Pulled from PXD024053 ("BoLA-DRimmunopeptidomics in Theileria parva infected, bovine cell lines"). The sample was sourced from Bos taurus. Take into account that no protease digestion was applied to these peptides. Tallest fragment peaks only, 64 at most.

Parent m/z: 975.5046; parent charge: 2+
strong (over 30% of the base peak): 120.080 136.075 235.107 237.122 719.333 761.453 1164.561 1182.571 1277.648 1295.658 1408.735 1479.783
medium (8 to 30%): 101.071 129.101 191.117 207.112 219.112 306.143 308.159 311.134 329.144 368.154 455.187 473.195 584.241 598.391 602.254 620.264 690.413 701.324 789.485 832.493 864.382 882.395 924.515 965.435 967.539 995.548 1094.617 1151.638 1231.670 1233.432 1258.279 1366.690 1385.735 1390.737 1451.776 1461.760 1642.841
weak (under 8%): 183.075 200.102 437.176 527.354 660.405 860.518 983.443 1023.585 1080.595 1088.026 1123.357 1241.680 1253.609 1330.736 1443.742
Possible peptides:
  EAQGSFVYTKALLAYAFA | confident, 99%
Chemical formula: C93H136N20O26
Error: +0.6 ppm
Cleavages seen: 12 of 17
Annotated peaks: 1479.783 is b14 | 1295.658 is b12 | 237.122 is y2 | 1182.571 is b11 | 1408.735 is b13 | 120.080 is imm. F | 136.075 is imm. Y | 1277.648 is b12-H2O | 235.107 is internal SF | 719.333 is b7 | 1164.561 is b11-H2O | 701.324 is b7-H2O | 311.134 is b3-H2O | 602.254 is b6-H2O | 306.143 is internal AYA | 1231.670 is y11 | 219.112 is y2-H2O | 620.264 is b6 | 965.435 is b9-H2O | 1461.760 is b14-H2O | 329.144 is b3 | 473.195 is b5 | 207.112 is internal SF-CO | 1642.841 is b15 | 101.071 is imm. Q | 455.187 is b5-H2O | 882.395 is b8 | 864.382 is b8-H2O | 1451.776 is a14 | 308.159 is y3 | 1390.737 is b13-H2O | 368.154 is b4-H2O | 200.102 is internal AQ | 983.443 is b9 | 1330.736 is y12 | 183.075 is b2-H2O